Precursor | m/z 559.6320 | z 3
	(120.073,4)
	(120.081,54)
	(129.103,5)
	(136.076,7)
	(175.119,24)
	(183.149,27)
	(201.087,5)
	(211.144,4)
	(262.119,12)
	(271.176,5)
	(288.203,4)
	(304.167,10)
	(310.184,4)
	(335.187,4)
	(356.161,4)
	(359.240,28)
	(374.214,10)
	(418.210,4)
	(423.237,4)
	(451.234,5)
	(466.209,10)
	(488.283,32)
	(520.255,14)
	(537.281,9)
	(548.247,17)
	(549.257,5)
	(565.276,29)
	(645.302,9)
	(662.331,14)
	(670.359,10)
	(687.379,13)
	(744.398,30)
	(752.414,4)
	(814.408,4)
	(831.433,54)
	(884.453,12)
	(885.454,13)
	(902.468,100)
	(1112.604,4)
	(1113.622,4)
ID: VGFFNPIASGQAEALR, near certain, 99%
Modified residues: none; Elemental formula: C76H117N21O22; Theoretical neutral mass: 1675.8682 Da; Bond coverage: 12 of 15; Precursor neutral mass: 1675.874 Da; Order not fixed by the main ion series: V1-F3, Q11-A12
Annotated peaks:
mz,ion
120.081,imm. F
129.103,a2
175.119,y1
183.149,internal-PI-28
201.087,internal-AE
211.144,internal-PI
262.119,internal-FN
271.176,y2-17
288.203,y2
304.167,b3
335.187,y6-18^2
359.240,y3
423.237,a4
451.234,b4
466.209,internal-GFFN
488.283,y4
537.281,a5
548.247,b5-17
565.276,b5
645.302,b6-17
662.331,b6
670.359,y6-17
687.379,y6
744.398,y7
814.408,y8-17
831.433,y8
884.453,y9-18
885.454,y9-18 13C
902.468,y9
1112.604,y11

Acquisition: The digestion used trypsin. Spectra from Q Exactive HF, fragmentation method HCD.